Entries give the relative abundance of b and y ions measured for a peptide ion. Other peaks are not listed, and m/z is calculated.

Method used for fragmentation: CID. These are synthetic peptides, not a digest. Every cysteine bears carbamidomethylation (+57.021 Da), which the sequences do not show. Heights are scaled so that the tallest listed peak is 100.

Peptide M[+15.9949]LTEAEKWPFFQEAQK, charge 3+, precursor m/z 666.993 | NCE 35
238.129 (1) [y_4++], 261.127 (11) [b_2], 275.171 (1) [y_2],
302.158 (1) [y_5++], 346.208 (2) [y_3], 362.174 (3) [b_3],
375.693 (1) [y_6++], 410.199 (1) [b_7++], 475.251 (3) [y_4],
491.217 (3) [b_4], 497.753 (35) [y_8++], 503.239 (8) [b_8++],
551.766 (9) [b_9++], 562.254 (5) [b_5], 590.793 (12) [y_9++],
603.310 (9) [y_5], 625.300 (8) [b_10++], 654.840 (21) [y_10++],
691.297 (4) [b_6], 698.834 (2) [b_11++], 719.362 (13) [y_11++],
750.378 (13) [y_6], 754.880 (28) [y_12++], 762.863 (3) [b_12++],
819.392 (49) [b_7], 819.402 (49) [y_13++], 827.385 (4) [b_13++],
869.925 (100) [y_14++], 897.446 (10) [y_7], 926.467 (14) [y_15++],
926.932 (14) [b_15++], 994.499 (20) [y_8], 1005.471 (13) [b_8],
1102.524 (1) [b_9], 1180.579 (1) [y_9], 1249.592 (1) [b_10]

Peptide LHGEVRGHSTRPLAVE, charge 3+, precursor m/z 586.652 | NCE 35
219.111 (1) [b_4++], 247.129 (1) [y_2], 251.150 (9) [b_2],
308.172 (1) [b_3], 318.166 (1) [y_3], 346.696 (1) [b_6++],
375.206 (1) [b_7++], 393.229 (1) [y_7++], 431.250 (1) [y_4],
437.214 (1) [b_4], 443.736 (1) [b_8++], 487.252 (1) [b_9++],
505.275 (1) [y_9++], 528.303 (1) [y_5], 533.786 (1) [y_10++],
536.283 (1) [b_5], 537.776 (7) [b_10++], 611.836 (1) [y_11++],
615.826 (1) [b_11++], 661.370 (6) [y_12++], 664.353 (1) [b_12++],
684.404 (1) [y_6], 692.384 (1) [b_6], 720.895 (1) [b_13++],
725.892 (4) [y_13++], 749.405 (1) [b_7], 754.402 (100) [y_14++],
756.413 (6) [b_14++], 785.452 (1) [y_7], 805.947 (10) [b_15++],
822.932 (2) [y_15++], 872.484 (1) [y_8], 886.464 (1) [b_8],
973.496 (1) [b_9], 1009.543 (1) [y_9], 1066.564 (1) [y_10],
1074.544 (1) [b_10]

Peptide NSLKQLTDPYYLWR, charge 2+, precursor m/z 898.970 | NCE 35
315.166 (21) [b_3], 361.198 (11) [y_2], 393.229 (1) [b_7++],
443.261 (6) [b_4], 474.282 (19) [y_3], 499.269 (1) [b_9++],
557.272 (1) [y_8++], 571.320 (32) [b_5], 637.346 (18) [y_4],
662.333 (1) [b_11++], 684.404 (35) [b_6], 718.875 (1) [b_12++],
741.891 (51) [y_11++], 785.452 (21) [b_7], 798.433 (26) [y_12++],
800.409 (10) [y_5], 841.949 (12) [y_13++], 897.462 (4) [y_6],
997.531 (1) [b_9], 1012.489 (64) [y_7], 1113.536 (99) [y_8],
1160.595 (7) [b_10], 1226.620 (90) [y_9], 1323.658 (12) [b_11],
1354.679 (100) [y_10], 1436.742 (7) [b_12], 1482.774 (18) [y_11],
1595.858 (1) [y_12], 1622.821 (6) [b_13]

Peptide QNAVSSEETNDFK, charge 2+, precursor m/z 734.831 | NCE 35
243.109 (5) [b_2], 294.181 (12) [y_2], 314.146 (10) [b_3],
377.174 (1) [y_6++], 409.208 (6) [y_3], 413.214 (12) [b_4],
485.212 (1) [y_8++], 500.246 (3) [b_5], 523.251 (9) [y_4],
578.262 (5) [y_10++], 587.278 (5) [b_6], 613.780 (3) [y_11++],
624.299 (16) [y_5], 716.321 (33) [b_7], 753.341 (15) [y_6],
845.364 (2) [b_8], 882.384 (16) [y_7], 946.411 (2) [b_9],
969.416 (31) [y_8], 1056.448 (100) [y_9], 1060.454 (2) [b_10],
1155.516 (16) [y_10], 1175.481 (7) [b_11], 1226.554 (13) [y_11],
1322.550 (2) [b_12], 1340.596 (1) [y_12]

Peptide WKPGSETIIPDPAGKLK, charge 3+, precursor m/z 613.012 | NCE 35
223.160 (1) [y_4++], 235.132 (1) [b_4++], 260.197 (3) [y_2],
307.205 (6) [y_6++], 315.182 (10) [b_2], 343.169 (1) [b_6++],
388.292 (1) [y_3], 393.693 (1) [b_7++], 412.234 (1) [b_3],
413.245 (14) [y_8++], 445.313 (2) [y_4], 450.235 (4) [b_8++],
469.787 (4) [y_9++], 506.777 (10) [b_9++], 516.350 (4) [y_5],
526.329 (2) [y_10++], 555.303 (3) [b_10++], 556.288 (4) [b_5],
613.403 (1) [y_6], 641.374 (2) [y_12++], 661.343 (2) [b_12++],
685.330 (3) [b_6], 696.862 (2) [b_13++], 713.401 (3) [y_14++],
725.372 (2) [b_14++], 728.430 (3) [y_7], 761.927 (100) [y_15++],
786.378 (4) [b_7], 789.420 (7) [b_15++], 825.483 (40) [y_8],
899.462 (11) [b_8], 938.567 (4) [y_9], 1012.546 (11) [b_9],
1051.651 (1) [y_10], 1109.599 (1) [b_10], 1152.699 (1) [y_11],
1224.626 (2) [b_11], 1449.737 (1) [b_14]

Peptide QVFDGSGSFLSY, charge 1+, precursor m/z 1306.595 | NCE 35
375.203 (1) [b_3], 382.197 (2) [y_3], 490.230 (4) [b_4],
529.266 (7) [y_4], 547.251 (3) [b_5], 616.298 (9) [y_5],
634.283 (8) [b_6], 673.319 (12) [y_6], 691.305 (7) [b_7],
760.351 (25) [y_7], 778.337 (13) [b_8], 817.373 (38) [y_8],
925.405 (37) [b_9], 932.400 (22) [y_9], 1038.489 (100) [b_10],
1079.468 (71) [y_10], 1125.521 (82) [b_11], 1178.536 (2) [y_11]

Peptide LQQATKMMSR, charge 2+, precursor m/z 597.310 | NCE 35
175.119 (1) [y_1], 242.150 (21) [b_2], 262.151 (6) [y_2],
370.208 (10) [b_3], 377.191 (1) [y_6++], 393.191 (18) [y_3],
401.218 (1) [b_7++], 412.710 (2) [y_7++], 441.246 (6) [b_4],
466.738 (1) [b_8++], 476.739 (42) [y_8++], 510.254 (1) [b_9++],
524.232 (47) [y_4], 540.768 (19) [y_9++], 542.293 (5) [b_5],
652.327 (26) [y_5], 670.388 (7) [b_6], 753.375 (46) [y_6],
801.429 (10) [b_7], 824.412 (62) [y_7], 932.469 (22) [b_8],
952.470 (100) [y_8], 1019.501 (6) [b_9], 1080.529 (1) [y_9]

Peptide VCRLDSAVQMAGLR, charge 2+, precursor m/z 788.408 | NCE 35
260.106 (3) [b_2], 288.203 (1) [y_2], 345.224 (4) [y_3],
387.718 (1) [y_7++], 416.207 (16) [b_3], 416.262 (16) [y_4],
423.237 (1) [y_8++], 451.232 (1) [b_8++], 515.261 (4) [b_9++],
524.266 (1) [y_10++], 529.292 (3) [b_4], 547.302 (8) [y_5],
580.781 (1) [b_10++], 580.808 (1) [y_11++], 616.300 (2) [b_11++],
644.318 (78) [b_5], 658.859 (10) [y_12++], 675.361 (16) [y_6],
701.352 (2) [b_13++], 731.350 (4) [b_6], 738.874 (3) [y_13++],
774.429 (14) [y_7], 802.388 (4) [b_7], 845.466 (9) [y_8],
901.456 (11) [b_8], 932.498 (100) [y_9], 1029.515 (10) [b_9],
1047.525 (23) [y_10], 1160.555 (26) [b_10], 1160.609 (26) [y_11],
1231.592 (8) [b_11], 1288.614 (5) [b_12], 1316.710 (1) [y_12],
1401.698 (10) [b_13]

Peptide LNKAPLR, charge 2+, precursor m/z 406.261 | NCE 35
175.119 (5) [y_1], 214.137 (1) [b_4++], 228.134 (22) [b_2],
288.203 (1) [y_2], 292.698 (36) [y_5++], 319.205 (1) [b_6++],
349.719 (55) [y_6++], 356.229 (13) [b_3], 385.256 (63) [y_3],
427.266 (21) [b_4], 456.293 (100) [y_4], 524.319 (1) [b_5],
584.388 (63) [y_5], 637.403 (2) [b_6], 698.431 (3) [y_6]

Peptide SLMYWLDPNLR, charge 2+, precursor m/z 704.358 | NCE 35
201.123 (2) [b_2], 288.203 (3) [y_2], 332.164 (15) [b_3],
364.208 (3) [y_6++], 402.246 (2) [y_3], 457.248 (5) [y_7++],
495.227 (17) [b_4], 499.299 (61) [y_4], 538.780 (7) [y_8++],
604.300 (25) [y_9++], 614.326 (100) [y_5], 681.307 (60) [b_5],
727.410 (66) [y_6], 794.391 (39) [b_6], 909.417 (30) [b_7],
913.489 (66) [y_7], 1006.470 (1) [b_8], 1076.552 (32) [y_8],
1120.513 (2) [b_9], 1207.593 (6) [y_9], 1233.597 (6) [b_10],
1320.677 (1) [y_10]

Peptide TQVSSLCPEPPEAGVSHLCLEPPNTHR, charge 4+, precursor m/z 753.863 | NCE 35
230.114 (2) [b_2], 241.130 (1) [y_6+++], 264.138 (1) [y_4++],
284.144 (1) [y_7+++], 312.178 (1) [y_2], 321.838 (1) [y_8+++],
329.182 (3) [b_3], 361.191 (3) [y_6++], 375.182 (1) [y_9+++],
412.877 (1) [y_10+++], 413.226 (1) [y_3], 416.214 (1) [b_4],
458.563 (1) [y_11+++], 482.254 (1) [y_8++], 487.574 (1) [y_12+++],
503.246 (1) [b_5], 520.596 (1) [y_13+++], 527.268 (1) [y_4],
539.604 (1) [y_14+++], 562.269 (1) [y_9++], 563.283 (2) [y_15+++],
606.297 (1) [y_16+++], 616.330 (4) [b_6], 618.811 (2) [y_10++],
624.321 (2) [y_5], 638.648 (2) [y_17+++], 670.999 (100) [y_18+++],
687.341 (1) [y_11++], 714.013 (1) [y_19+++], 721.374 (7) [y_6],
746.364 (15) [y_20+++], 776.361 (10) [b_7], 780.391 (1) [y_13++],
799.707 (30) [y_21+++], 808.902 (3) [y_14++], 837.402 (4) [y_22+++],
844.420 (2) [y_15++], 850.417 (1) [y_7], 866.413 (6) [y_23+++],
873.413 (1) [b_8], 888.915 (1) [b_17++], 895.423 (20) [y_24+++],
908.942 (1) [y_16++], 928.446 (25) [y_25+++], 945.457 (1) [b_18++],
957.468 (11) [y_17++], 963.501 (1) [y_8], 1002.456 (13) [b_9],
1005.994 (58) [y_18++], 1025.472 (1) [b_19++], 1070.516 (1) [y_19++],
1082.014 (1) [b_20++], 1099.509 (1) [b_10], 1119.042 (20) [y_20++],
1123.531 (1) [y_9], 1146.535 (4) [b_21++], 1199.057 (1) [y_21++],
1236.615 (1) [y_10], 1299.115 (1) [y_23++], 1325.604 (1) [b_12],
1342.631 (1) [y_24++], 1351.133 (1) [b_25++], 1552.731 (1) [b_15]

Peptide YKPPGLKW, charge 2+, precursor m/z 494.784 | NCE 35
205.097 (3) [y_1], 252.152 (1) [y_4++], 272.150 (1) [b_5++],
292.166 (30) [b_2], 300.679 (1) [y_5++], 333.192 (1) [y_2],
349.205 (8) [y_6++], 389.218 (1) [b_3], 392.739 (1) [b_7++],
413.253 (1) [y_7++], 446.276 (1) [y_3], 486.271 (2) [b_4],
503.298 (1) [y_4], 543.293 (1) [b_5], 600.350 (3) [y_5],
656.377 (1) [b_6], 697.403 (100) [y_6], 784.472 (5) [b_7],
825.498 (1) [y_7]